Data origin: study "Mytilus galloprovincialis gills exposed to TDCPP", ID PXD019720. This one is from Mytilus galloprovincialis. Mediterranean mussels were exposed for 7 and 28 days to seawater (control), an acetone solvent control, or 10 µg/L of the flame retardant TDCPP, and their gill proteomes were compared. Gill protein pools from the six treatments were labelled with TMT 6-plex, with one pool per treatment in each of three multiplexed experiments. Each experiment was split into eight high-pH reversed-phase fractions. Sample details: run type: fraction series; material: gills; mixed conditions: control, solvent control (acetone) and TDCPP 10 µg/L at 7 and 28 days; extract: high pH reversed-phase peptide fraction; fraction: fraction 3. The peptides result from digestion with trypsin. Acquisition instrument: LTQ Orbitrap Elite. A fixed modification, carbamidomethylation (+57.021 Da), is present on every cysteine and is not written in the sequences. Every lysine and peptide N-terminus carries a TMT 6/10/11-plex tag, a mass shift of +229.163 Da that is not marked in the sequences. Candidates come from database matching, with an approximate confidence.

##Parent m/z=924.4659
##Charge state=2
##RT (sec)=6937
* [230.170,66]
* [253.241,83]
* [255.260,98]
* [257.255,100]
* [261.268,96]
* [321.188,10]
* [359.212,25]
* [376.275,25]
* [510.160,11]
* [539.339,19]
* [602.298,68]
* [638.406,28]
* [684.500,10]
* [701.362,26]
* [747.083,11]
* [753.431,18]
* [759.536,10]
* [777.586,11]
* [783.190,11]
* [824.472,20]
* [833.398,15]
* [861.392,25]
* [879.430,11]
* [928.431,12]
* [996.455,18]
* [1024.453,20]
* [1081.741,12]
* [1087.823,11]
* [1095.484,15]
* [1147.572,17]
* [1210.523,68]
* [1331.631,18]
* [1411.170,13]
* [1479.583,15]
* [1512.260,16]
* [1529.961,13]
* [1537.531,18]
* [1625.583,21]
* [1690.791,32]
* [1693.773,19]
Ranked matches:
1) EAGDVCYADVYK [very strong, 99%]
PTMs: only the fixed ones | Molecular formula: C76[13C]8H128N16[15N]2O26S | Calculated monoisotopic mass: 1846.9177 Da | Precursor mass error: -0.2 ppm | Matched intensity: 40%
Marked peaks: tag ion at 230.170; b1 at 359.212; y1 at 376.275; y2 at 539.339; b4 at 602.298; y3 at 638.406; b5 at 701.362; y4 at 753.431; y5 at 824.472; a6 at 833.398; b6 at 861.392; b7 at 1024.453; b8 at 1095.484; y7 at 1147.572; b9 at 1210.523